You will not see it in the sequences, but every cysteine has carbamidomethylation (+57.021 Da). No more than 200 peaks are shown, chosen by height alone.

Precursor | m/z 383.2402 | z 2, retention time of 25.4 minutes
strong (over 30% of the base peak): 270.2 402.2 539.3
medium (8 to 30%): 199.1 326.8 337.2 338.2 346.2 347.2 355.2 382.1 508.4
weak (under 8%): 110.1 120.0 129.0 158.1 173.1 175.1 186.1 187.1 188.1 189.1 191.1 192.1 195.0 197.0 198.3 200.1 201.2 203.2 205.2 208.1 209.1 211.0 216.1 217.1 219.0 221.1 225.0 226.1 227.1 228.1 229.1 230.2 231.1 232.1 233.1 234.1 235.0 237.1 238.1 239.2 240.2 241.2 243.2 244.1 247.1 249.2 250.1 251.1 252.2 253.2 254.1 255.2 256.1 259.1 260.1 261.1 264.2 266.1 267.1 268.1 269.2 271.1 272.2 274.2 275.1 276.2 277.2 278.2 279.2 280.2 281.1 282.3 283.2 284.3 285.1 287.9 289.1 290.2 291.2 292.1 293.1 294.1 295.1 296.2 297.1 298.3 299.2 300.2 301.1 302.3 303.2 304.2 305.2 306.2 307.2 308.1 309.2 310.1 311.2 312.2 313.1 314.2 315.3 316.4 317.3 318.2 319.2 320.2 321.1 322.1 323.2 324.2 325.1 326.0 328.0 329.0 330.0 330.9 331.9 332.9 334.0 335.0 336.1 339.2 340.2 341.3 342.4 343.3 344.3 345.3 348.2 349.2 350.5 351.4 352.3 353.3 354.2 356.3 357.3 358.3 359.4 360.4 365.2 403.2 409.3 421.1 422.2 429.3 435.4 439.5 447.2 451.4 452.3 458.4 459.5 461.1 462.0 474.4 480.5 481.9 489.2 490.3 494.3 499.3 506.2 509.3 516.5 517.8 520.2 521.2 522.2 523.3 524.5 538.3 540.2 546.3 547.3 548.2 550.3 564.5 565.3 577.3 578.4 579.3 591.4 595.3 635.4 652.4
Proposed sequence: LIHGGIR - confident, 99%
PTMs: none
Molecular formula: C34H60N12O8
Precursor mass error: +0.2 ppm
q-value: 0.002
Protein match: Glycerol-3-phosphate dehydrogenase (TCDM_07435, V5AUH1)
Taxon: Trypanosoma cruzi
Observed mass: 764.466 Da
Assignments: y1 175.1 | y3 345.3 | y4 402.2 | y5 539.3 | y6 652.4 | y6^2+ 326.8 | b2 227.1 | b3-H2O 346.2 | a2 199.1 | y5^2+ or y2-H2O 270.2 | imm H 110.1 | y5 iso1 540.2

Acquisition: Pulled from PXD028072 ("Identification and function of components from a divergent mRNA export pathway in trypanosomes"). In terms of species, the sample is from Trypanosoma cruzi Dm28c. Recorded for this sample: strain: Dm28c; genotype: wild type. Enzyme used for proteolysis: trypsin. Acquired on LTQ Orbitrap XL ETD. The fragment scans are low resolution (about ±0.5 m/z).